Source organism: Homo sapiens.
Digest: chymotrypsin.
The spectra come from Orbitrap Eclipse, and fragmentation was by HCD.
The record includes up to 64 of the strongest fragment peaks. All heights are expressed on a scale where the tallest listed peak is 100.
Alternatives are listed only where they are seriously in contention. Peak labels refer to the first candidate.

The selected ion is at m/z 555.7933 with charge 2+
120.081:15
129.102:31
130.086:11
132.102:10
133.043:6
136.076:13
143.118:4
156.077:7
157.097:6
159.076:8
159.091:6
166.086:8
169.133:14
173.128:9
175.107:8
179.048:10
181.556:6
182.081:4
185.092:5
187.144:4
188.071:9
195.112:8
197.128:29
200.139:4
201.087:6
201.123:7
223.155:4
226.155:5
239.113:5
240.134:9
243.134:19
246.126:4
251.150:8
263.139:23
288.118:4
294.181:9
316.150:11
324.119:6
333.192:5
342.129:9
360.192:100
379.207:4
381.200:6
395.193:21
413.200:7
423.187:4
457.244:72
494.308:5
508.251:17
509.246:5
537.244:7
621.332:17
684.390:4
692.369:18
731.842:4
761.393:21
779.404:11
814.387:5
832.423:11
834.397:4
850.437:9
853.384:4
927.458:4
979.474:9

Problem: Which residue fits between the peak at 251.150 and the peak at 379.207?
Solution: Between the peaks lies a gap of 128.057, matching glutamine (Q), for which the residue mass is 128.059.

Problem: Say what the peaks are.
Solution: 132.102 y(1) +L; 251.150 b(2) +HL; 379.207 b(3) +Q; 508.251 b(4) +E; 621.332 b(5) +L; 692.369 b(6) +A; 779.404 b(7) +S; 850.437 b(8) +A; 979.474 b(9) +E; 243.134 y(2)-H2O; 761.393 b(7)-H2O; 381.200 b(7)-H2O++; 832.423 b(8)-H2O; 223.155 a(2); 288.118 int SAE

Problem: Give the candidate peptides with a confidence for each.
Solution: HLQELASAEL
Posterior probability: 99%

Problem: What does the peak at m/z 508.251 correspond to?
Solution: m/z 508.251 represents b(4), namely the first 4 residues (HLQE), charge 1+.

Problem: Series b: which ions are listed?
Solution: b2, b3, b4, b5, b6, b7, b8 and b9.

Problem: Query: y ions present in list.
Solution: y1.

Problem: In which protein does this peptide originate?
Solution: Zinc finger protein 512 (ZNF512, Q96ME7), residues 349 to 358.